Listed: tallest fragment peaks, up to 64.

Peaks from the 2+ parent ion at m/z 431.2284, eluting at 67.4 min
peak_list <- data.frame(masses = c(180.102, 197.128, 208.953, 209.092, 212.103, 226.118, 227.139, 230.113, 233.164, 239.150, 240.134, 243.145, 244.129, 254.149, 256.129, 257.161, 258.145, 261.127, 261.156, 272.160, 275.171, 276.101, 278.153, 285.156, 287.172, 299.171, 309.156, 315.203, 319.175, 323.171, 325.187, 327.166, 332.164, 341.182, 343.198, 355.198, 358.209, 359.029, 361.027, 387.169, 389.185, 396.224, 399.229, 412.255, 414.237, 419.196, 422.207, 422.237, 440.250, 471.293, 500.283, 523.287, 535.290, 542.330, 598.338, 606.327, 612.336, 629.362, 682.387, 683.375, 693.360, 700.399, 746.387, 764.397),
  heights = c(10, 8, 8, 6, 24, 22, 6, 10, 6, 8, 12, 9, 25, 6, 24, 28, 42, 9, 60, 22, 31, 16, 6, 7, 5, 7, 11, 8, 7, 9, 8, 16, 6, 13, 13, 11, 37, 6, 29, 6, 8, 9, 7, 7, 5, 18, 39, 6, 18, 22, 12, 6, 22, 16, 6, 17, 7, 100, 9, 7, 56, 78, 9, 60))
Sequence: PASALM(ox)QK - very high
Elemental formula: C36H64N10O12S | Mass error: -0.4 ppm | Bond coverage: 6 of 7 | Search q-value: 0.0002 | Precursor neutral mass: 860.442 Da
What each peak is: y6-CH4SO at 629.362; y7-CH4SO at 700.399; y7 at 764.397; y6 at 693.360; y2-NH3 at 258.145; y3 at 422.207; y3-CH4SO at 358.209; y2 at 275.171; y2-H2O at 257.161; b3 at 256.129; internal ASA-H2O at 212.103; internal SAL at 272.160; y4-CH4SO at 471.293; y4 at 535.290; internal SALM(ox) at 419.196; b5 at 440.250; y5 at 606.327; b4 at 327.166; y5-CH4SO at 542.330; internal ASAL at 343.198; b4-H2O at 309.156; internal ASA at 230.113; y7-H2O at 746.387; internal LM(ox)Q at 389.185; precursor-CH4SO++ at 399.229; a4 at 299.171; a5 at 412.255; b6-CH4SO at 523.287; internal SAL-H2O at 254.149; internal ALM(ox) at 332.164; b5-H2O at 422.237

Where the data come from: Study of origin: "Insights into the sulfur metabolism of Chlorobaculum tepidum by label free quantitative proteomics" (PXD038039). Species of origin: Chlorobaculum tepidum TLS. The peptides come from proteins digested with trypsin. The fragments were produced by HCD.